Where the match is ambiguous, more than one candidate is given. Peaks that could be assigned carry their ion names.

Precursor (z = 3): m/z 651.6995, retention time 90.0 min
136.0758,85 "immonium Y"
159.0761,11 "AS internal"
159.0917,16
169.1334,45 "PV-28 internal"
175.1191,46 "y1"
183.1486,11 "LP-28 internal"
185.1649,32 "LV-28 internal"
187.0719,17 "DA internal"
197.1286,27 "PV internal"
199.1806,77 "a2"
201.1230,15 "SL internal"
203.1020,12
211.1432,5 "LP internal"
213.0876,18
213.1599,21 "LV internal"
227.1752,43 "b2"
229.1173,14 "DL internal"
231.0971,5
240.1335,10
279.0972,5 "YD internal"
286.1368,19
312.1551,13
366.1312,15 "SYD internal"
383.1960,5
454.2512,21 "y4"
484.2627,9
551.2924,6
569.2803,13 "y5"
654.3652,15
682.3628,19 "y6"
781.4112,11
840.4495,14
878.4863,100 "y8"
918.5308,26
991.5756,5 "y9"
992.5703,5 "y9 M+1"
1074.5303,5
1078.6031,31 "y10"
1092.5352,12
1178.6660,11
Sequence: LLASYDLVSLPVIDAAHR
ID confidence: probable, 90%
Other candidates: -
Elemental formula: C89H145N23O26 | Monoisotopic mass: 1952.0731 Da | Precursor error: +1.8 ppm | Matched intensity: 76% | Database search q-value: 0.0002 | Measured neutral mass: 1952.077 Da

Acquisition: Taxonomy: Microbacterium sp. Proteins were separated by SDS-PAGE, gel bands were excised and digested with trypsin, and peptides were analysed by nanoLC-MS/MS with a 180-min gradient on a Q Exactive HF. Conditions of this sample: strain: HG3. The proteins were cleaved with trypsin. Mass spectrometer used: Q Exactive HF.